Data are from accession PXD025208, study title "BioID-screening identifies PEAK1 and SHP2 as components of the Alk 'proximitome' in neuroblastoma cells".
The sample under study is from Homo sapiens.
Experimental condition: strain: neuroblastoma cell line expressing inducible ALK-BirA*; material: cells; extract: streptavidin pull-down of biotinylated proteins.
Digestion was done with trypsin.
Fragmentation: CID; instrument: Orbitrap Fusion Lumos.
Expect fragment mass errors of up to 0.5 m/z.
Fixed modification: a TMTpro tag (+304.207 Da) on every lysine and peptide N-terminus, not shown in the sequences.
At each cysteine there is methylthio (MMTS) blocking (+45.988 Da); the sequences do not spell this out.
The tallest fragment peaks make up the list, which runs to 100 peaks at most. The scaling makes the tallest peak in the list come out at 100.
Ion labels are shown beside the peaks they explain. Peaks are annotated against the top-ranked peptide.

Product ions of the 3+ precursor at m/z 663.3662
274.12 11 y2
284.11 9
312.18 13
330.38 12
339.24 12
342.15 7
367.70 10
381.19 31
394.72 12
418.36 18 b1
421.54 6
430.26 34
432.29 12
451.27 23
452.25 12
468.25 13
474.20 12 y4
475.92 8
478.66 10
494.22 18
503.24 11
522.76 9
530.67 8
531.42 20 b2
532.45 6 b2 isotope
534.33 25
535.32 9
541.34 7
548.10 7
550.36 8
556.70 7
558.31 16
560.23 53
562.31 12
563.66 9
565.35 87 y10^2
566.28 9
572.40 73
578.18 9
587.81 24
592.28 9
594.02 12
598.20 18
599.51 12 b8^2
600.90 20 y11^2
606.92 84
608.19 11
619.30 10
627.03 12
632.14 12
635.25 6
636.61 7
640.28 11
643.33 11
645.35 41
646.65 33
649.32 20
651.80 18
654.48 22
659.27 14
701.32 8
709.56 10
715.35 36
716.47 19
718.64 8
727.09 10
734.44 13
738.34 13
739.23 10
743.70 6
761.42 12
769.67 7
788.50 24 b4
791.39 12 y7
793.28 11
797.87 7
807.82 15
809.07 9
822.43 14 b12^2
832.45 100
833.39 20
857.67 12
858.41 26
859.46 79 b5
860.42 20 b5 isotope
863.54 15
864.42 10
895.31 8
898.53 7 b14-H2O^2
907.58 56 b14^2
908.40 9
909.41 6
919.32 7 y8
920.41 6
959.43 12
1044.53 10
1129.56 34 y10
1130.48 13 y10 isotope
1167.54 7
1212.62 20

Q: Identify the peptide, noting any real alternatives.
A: LIEQAPIQMGEEAVR (confidence 99%)